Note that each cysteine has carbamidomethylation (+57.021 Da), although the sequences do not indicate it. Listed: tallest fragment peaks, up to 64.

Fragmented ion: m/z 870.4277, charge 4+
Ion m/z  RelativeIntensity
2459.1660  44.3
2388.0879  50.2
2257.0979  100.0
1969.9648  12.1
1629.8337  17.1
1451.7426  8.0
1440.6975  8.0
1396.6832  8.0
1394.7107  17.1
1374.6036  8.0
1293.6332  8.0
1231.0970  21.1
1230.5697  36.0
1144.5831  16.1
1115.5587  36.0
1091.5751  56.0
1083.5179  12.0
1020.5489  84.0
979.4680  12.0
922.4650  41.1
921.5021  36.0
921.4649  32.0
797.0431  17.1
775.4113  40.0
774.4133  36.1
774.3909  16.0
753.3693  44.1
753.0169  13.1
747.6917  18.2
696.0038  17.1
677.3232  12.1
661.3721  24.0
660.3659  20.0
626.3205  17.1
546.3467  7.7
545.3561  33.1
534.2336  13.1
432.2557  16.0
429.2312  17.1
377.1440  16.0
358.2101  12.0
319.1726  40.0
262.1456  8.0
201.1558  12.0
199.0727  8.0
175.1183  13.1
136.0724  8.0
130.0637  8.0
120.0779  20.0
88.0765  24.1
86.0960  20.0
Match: (me2)-SLEANNGHDGTWIAHPGLADTAMAVFNDILGSR
Match probability: 40%
Runners-up: something else (60%)
What each peak is: {"imm L/I": 86.0960, "a1": 88.0765, "imm F": 120.0779, "y1": 175.1183, "a2": 201.1558, "y3": 319.1726, "int FND": 377.1440, "b4": 429.2312, "y4": 432.2557, "y6": 660.3659, "b22^3+": 753.0169, "y7": 774.4133, "y8": 921.4649, "y26^3+": 922.4650, "y28^3+": 979.4680, "y9": 1020.5489, "y10": 1091.5751, "y13": 1394.7107, "b19": 1969.9648, "b22": 2257.0979, "b23": 2388.0879, "b24": 2459.1660}

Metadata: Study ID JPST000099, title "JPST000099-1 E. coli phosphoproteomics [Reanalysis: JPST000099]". The biological source of the sample is Escherichia coli. Conditions of this sample: extract: phosphopeptide enrichment. Proteins were proteolysed with trypsin. Instrument for these spectra: TripleTOF 5600.